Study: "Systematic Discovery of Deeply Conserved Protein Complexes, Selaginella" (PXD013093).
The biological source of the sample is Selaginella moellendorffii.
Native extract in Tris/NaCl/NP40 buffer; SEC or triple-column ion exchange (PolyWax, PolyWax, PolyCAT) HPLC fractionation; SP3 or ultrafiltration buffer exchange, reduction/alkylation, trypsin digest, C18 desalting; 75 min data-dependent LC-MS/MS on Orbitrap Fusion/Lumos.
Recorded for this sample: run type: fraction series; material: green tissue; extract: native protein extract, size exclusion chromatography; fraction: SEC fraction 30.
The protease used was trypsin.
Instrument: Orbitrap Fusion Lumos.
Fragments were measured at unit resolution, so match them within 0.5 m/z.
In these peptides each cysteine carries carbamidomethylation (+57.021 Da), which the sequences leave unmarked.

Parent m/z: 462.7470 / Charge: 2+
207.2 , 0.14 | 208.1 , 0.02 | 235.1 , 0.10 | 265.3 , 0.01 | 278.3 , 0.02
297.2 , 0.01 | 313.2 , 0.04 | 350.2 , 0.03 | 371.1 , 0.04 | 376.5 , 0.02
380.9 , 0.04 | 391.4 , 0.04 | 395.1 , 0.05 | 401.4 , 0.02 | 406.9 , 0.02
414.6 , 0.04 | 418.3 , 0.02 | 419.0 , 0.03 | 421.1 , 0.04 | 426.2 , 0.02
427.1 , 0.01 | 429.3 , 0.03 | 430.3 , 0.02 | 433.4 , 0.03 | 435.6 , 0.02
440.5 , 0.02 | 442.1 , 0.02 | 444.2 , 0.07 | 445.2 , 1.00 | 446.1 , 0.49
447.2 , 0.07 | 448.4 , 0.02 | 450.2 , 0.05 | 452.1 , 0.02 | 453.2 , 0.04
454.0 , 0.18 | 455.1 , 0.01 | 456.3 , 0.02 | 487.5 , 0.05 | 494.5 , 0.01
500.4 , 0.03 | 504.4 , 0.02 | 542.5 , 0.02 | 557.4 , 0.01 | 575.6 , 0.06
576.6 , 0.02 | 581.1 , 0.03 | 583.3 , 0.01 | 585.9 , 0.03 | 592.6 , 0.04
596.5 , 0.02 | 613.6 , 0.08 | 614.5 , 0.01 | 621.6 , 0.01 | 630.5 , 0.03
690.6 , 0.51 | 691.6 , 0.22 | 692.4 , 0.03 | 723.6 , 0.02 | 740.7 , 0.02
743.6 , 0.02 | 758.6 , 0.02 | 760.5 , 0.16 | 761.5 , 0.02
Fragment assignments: a(2) 207.2, b(2) 235.1, b(3) 350.2, y(3) 391.4, p-H2O^2+ 454.0, y(4)-NH3 487.5, y(5) 575.6, y(5) isotope 576.6, y(6) 690.6, y(6) isotope 691.6, b(7)-H2O 760.5, b(7)-H2O isotope 761.5
Best hit: SFDAILMK (very high, 99%)
Molecular formula: C42H69N9O12S
Theoretical neutral mass: 923.4786 Da
Backbone bonds with an ion: 3 of 7
Order taken from the database: S1-F2, A4-I5, L6-K8